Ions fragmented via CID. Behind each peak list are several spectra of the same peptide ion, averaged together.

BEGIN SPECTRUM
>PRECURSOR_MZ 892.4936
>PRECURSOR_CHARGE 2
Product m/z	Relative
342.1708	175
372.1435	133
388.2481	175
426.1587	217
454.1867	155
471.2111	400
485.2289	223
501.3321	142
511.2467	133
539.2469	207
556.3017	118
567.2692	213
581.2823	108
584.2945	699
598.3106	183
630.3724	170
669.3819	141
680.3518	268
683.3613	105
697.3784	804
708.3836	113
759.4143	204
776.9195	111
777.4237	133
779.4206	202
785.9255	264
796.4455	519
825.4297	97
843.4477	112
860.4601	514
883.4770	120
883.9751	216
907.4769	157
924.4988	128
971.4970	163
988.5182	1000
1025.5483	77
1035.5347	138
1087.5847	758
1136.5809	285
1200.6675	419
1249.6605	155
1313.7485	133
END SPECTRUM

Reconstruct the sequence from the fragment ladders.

Precursor at m/z 892.4936 and 2+, hence neutral mass 1782.973 Da.

y series (read from the C-terminus; start 19.018, water plus a proton):
y? 388.2481: +369.2303 = a gap (residues unknown)
y? 501.3321: +113.0840 = L/I
y? 630.3724: +129.0403 = E
y? 759.4143: +129.0419 = E
y? 860.4601: +101.0458 = T
y? 988.5182: +128.0581 = Q
y? 1087.5847: +99.0665 = V
y? 1200.6675: +113.0828 = L/I
y? 1313.7485: +113.0810 = L/I
Beyond the last y ion, up to the whole peptide (MH+): 470.23 = a gap (residues unknown)

Reading the b ions from the N-terminus, with a proton (1.007) as the start:
b? 342.1708: +341.1635 = a gap (residues unknown)
b? 471.2111: +129.0403 = E
b? 584.2945: +113.0834 = L/I
b? 697.3784: +113.0839 = L/I
b? 796.4455: +99.0671 = V
b? 924.4988: +128.0533 = Q
b? 1025.5483: +101.0495 = T

That gives (341.1635 Da)ELLVQTEEL(369.2303 Da); these steps do not settle the rest. I and L are not distinguished.

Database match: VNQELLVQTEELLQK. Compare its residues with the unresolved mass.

The gap of 341.1635 is VNQ, calculated 341.170.
The gap of 369.2303 is LQK, calculated 369.238.
Its calculated mass is 1782.973 Da, and the precursor gives 1782.973.

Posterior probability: 0.99
Ion assignments:
y3 +LQK 388.2481
y4 +L 501.3321
y5 +E 630.3724
y6 +E 759.4143
y7 +T 860.4601
y8 +Q 988.5182
y9 +V 1087.5847
y10 +L 1200.6675
y11 +L 1313.7485
y13^2+ +QE 785.9255
b3 +VNQ 342.1708
b4 +E 471.2111
b5 +L 584.2945
b6 +L 697.3784
b7 +V 796.4455
b8 +Q 924.4988
b9 +T 1025.5483
y8-NH3 971.4970
y13-H2O^2+ 776.9195
b4-NH3 454.1867
b5-NH3 567.2692
b6-NH3 680.3518
b7-NH3 779.4206
b8-NH3 907.4769
b10-H2O 1136.5809
a5 556.3017
a6 669.3819
p-H2O^2+ 883.4770
p-NH3^2+ 883.9751
int(NQE) 372.1435
int(NQEL) 485.2289
y13-H2O^2+ 13C 777.4237